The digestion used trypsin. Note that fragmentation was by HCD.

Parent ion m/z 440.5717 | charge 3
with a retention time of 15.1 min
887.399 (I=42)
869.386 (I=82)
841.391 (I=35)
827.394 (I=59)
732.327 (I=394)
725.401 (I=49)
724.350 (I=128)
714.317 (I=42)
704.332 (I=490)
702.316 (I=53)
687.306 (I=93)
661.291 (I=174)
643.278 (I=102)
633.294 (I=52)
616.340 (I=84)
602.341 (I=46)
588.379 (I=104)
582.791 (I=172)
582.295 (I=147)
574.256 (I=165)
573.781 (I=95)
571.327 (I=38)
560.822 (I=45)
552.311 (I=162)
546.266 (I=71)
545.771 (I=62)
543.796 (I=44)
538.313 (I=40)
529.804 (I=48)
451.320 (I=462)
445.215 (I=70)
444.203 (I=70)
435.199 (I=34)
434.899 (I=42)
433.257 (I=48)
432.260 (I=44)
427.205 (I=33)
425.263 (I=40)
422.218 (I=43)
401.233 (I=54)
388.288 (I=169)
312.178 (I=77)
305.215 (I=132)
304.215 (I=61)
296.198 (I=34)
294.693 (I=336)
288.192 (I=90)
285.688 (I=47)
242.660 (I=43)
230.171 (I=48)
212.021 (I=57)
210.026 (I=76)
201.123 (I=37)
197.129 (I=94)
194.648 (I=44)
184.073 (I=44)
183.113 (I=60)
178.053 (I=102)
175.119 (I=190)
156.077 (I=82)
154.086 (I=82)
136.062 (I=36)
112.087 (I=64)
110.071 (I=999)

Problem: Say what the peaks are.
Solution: 110.071 = H immonium, 112.087 = R-NH3 immonium, 294.693 = y2(2+), 305.215 = intact tag, 427.205 = b5-H2O, 434.899 = prec-NH3(3+), 435.199 = b9(2+), 445.215 = b5, 451.320 = y1, 546.266 = a6, 574.256 = b6, 588.379 = y2, 633.294 = a7, 643.278 = b7-H2O, 661.291 = b7, 704.332 = a8, 714.317 = b8-H2O, 732.327 = b8, 841.391 = a9, 869.386 = b9

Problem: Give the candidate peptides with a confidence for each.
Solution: RGSGSESAHK[TMTpro] (0.99)

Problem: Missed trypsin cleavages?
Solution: After R1; 1 in total.